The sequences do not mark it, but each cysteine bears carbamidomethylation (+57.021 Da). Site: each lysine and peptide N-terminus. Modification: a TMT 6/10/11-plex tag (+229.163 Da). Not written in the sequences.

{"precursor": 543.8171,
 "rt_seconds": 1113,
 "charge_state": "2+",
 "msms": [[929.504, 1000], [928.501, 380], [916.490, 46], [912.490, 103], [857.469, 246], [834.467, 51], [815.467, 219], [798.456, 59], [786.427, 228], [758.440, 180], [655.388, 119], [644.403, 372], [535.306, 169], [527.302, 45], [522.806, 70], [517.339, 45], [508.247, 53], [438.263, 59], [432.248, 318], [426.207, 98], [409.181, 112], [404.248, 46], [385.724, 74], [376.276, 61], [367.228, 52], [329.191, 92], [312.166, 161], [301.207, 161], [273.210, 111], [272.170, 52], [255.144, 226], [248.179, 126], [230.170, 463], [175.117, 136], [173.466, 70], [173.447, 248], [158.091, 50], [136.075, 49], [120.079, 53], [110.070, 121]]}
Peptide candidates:
1. AMIVNGPR, probability 99%
Modifications: only the fixed ones
Calculated monoisotopic mass: 1085.6218 Da
Bond coverage: 6 of 7
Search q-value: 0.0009
Precursor neutral mass: 1085.620 Da
Stretches of unproven order: I3-V4
Ion assignments: 175.12 y1, 272.17 y2, 329.19 y3, 655.39 y6, 786.43 y7, 301.21 b1, 432.25 b2, 644.40 b4, 758.44 b5, 815.47 b6, 158.09 y1-NH3, 255.14 y2-NH3, 312.17 y3-NH3, 426.21 y4-NH3, 273.21 a1, 404.25 a2, 517.34 a3, 535.31 precursor-NH3++, 230.17 tag ion

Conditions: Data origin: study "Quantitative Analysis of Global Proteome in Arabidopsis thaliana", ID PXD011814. organism=Arabidopsis thaliana. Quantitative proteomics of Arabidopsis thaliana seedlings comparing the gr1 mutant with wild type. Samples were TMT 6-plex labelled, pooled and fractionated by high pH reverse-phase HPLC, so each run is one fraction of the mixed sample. Sample conditions: material: seedling. The digesting enzyme was trypsin. Spectra were recorded on Q Exactive using HCD fragmentation.